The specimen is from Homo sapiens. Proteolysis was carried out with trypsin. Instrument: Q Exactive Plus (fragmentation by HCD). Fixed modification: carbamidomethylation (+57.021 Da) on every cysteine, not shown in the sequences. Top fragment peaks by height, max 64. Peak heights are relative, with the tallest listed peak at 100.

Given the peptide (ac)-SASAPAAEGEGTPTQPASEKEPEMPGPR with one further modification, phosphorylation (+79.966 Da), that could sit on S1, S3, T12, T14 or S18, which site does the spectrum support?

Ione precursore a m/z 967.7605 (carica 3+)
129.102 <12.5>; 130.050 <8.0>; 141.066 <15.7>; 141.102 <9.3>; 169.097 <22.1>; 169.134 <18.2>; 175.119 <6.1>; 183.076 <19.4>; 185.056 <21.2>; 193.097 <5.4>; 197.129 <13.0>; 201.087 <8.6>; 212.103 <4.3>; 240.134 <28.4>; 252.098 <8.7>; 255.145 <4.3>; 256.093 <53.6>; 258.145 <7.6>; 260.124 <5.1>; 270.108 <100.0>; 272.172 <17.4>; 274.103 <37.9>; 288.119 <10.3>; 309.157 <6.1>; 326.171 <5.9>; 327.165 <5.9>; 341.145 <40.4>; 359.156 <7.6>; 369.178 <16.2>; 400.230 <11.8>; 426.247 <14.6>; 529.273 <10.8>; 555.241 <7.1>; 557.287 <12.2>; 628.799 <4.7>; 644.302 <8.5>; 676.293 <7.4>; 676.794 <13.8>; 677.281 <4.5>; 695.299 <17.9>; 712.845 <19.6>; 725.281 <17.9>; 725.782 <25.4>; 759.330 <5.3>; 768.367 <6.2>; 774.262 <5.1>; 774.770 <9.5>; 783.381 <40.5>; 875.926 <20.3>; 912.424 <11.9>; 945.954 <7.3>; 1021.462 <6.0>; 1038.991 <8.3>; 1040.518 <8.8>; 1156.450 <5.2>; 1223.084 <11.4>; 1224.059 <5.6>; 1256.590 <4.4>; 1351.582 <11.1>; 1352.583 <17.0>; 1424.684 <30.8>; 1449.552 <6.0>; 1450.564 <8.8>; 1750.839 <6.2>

Agreement with y_16++ at 875.926 and y_16 at 1750.839 is found for T12 but not for T14. Evidence: y_13++ at 712.845, y_16++ at 875.926 and y_13 at 1424.684. Fits T12. Does not fit S18. T12 accounts for b_3 at 288.119 and b_4 at 359.156, which S3 cannot do. The site is T12, and the peptide is written (ac)-SASAPAAEGEGT(ph)PTQPASEKEPEMPGPR.

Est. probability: 99%
Assignments: 175.119 -> y_1; 272.172 -> y_2; 426.247 -> y_4; 557.287 -> y_5; 783.381 -> y_7; 912.424 -> y_8; 1040.518 -> y_9; 1256.590 -> y_11; 628.799 -> y_11++; 1424.684 -> y_13; 712.845 -> y_13++; 1750.839 -> y_16; 875.926 -> y_16++; 130.050 -> b_1; 201.087 -> b_2; 288.119 -> b_3; 359.156 -> b_4; 255.145 -> y_2-NH3; 768.367 -> y_14-NH3++; 945.954 -> y_18-H3PO4++; 1038.991 -> y_20-H3PO4++; 183.076 -> b_2-H2O; 270.108 -> b_3-H2O; 341.145 -> b_4-H2O; 260.124 -> a_3; 141.102 -> int(AP-CO); 169.097 -> int(AP); 240.134 -> int(APA); 258.145 -> int(EK); 309.157 -> int(PTQ-H2O); 327.165 -> int(PTQ); 369.178 -> int(PAAE); 555.241 -> int(PAAEGE)